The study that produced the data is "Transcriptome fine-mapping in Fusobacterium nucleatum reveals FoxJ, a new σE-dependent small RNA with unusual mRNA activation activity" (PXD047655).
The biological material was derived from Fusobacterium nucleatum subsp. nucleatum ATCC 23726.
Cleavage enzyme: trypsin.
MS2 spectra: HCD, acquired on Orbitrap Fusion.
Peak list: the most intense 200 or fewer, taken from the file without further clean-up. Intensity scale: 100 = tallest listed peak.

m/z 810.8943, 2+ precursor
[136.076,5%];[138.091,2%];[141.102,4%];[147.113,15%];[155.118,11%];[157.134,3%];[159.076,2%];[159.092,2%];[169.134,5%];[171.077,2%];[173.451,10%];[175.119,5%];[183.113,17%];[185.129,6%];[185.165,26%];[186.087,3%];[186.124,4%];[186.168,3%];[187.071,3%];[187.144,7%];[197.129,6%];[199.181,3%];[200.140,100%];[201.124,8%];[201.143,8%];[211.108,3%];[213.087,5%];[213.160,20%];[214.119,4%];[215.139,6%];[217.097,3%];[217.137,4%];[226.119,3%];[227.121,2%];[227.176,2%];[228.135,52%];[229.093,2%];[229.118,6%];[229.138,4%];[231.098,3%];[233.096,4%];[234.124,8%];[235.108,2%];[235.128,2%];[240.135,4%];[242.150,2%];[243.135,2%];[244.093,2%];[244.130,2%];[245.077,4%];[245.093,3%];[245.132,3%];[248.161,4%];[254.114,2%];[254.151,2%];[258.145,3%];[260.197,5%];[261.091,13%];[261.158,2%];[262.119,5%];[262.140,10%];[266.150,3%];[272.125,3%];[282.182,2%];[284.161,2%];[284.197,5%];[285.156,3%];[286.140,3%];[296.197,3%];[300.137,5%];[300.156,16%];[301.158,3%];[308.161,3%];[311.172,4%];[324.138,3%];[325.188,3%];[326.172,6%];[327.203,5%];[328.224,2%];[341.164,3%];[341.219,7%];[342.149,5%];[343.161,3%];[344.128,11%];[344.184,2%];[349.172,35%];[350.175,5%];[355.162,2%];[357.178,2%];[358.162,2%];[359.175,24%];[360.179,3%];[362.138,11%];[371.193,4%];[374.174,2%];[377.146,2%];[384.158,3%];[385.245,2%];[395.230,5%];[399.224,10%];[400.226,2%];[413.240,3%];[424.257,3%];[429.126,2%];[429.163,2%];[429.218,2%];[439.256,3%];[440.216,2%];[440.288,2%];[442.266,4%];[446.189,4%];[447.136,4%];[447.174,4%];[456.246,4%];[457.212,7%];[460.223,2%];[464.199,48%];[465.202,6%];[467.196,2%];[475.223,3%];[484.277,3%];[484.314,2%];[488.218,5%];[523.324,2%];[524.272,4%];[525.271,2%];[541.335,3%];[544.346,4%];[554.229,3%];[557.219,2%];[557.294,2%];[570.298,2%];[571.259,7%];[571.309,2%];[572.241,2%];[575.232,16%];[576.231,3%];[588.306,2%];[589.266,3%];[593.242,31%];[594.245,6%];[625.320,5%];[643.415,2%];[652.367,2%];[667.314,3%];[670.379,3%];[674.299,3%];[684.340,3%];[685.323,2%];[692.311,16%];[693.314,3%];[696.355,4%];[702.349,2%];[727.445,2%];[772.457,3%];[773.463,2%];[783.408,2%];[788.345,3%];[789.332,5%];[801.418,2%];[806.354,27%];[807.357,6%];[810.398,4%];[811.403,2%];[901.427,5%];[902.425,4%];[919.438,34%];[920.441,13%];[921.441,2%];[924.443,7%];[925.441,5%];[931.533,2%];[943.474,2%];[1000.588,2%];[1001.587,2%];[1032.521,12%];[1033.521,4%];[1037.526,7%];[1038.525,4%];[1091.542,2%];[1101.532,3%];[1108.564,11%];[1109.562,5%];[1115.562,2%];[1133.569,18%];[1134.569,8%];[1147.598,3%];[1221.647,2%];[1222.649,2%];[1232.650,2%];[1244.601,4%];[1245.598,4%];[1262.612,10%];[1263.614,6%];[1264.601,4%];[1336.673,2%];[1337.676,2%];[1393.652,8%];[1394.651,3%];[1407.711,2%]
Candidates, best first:
1) NLMETILNVEN[+0.9840]SDK	0.99
Error: +1.7 ppm; Bond coverage: 12 of 13; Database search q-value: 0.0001; Taxon: Fusobacterium nucleatum; Neutral mass: 1619.774 Da; Residues the ladder does not order: N1-L2
Explained peaks: 200.14: a2 | 228.14: b2 | 464.20: y4 | 349.17: y3 | 919.44: y8 | 593.24: y5 | 806.35: y7 | 359.18: b3 | 1133.57: y10 | 692.31: y6 | 575.23: y5-H2O | 147.11: y1 | 920.44: y8 isotope | 261.09: internal-ME | 1032.52: y9 | 362.14: internal-MET | 344.13: internal-MET-H2O | 1262.61: y11 | 262.14: y2 | 1393.65: y12 | 201.12: internal-VE-CO | 201.14: a2 isotope | 1134.57: y10 isotope | 341.22: internal-ILN | 571.26: b5-H2O | 187.14: internal-TI-CO | 326.17: internal-ETI-H2O | 594.25: y5 isotope | 215.14: internal-TI | 807.36: y7 isotope | 197.13: internal-TI-H2O | 1263.61: y11 isotope | 465.20: y4 isotope | 229.12: internal-VE | 901.43: y8-H2O | 342.15: b3-NH3 | 488.22: b4 | 327.20: internal-LNV | 213.09: internal-ET-H2O | 350.18: y3 isotope | 789.33: y7-NH3 | 229.14: b2 isotope | 1244.60: y11-H2O | 214.12: internal-NV | 186.12: internal-NV-CO | 217.14: internal-LM-CO | 233.10: internal-ME-CO | 447.14: internal-EN[+0.9840]SD | 446.19: y4-H2O | 1033.52: y9 isotope | 245.08: internal-EN[+0.9840] | 442.27: internal-TILN | 902.43: y8-H2O isotope | 456.25: internal-LNVE | 1245.60: y11-H2O isotope | 447.17: y4-NH3 | 1394.65: y12 isotope | 211.11: b2-NH3 | 475.22: internal-LMET | 684.34: b6-H2O | 788.35: y7-H2O | 245.13: internal-LM | 589.27: b5 | 343.16: internal-NVE | 231.10: internal-ET | 360.18: b3 isotope | 674.30: y6-H2O | 199.18: internal-IL-CO | 693.31: y6 isotope | 576.23: y5-H2O isotope | 341.16: b3-H2O | 244.13: y2-H2O | 921.44: y8 2nd isotope | 328.22: internal-TIL | 460.22: y8++ | 572.24: b5-NH3 | 702.35: b6 | 344.18: internal-ETI | 440.29: internal-ILNV | 374.17: internal-LME | 685.32: b6-NH3 | 227.18: internal-IL | 1115.56: y10-H2O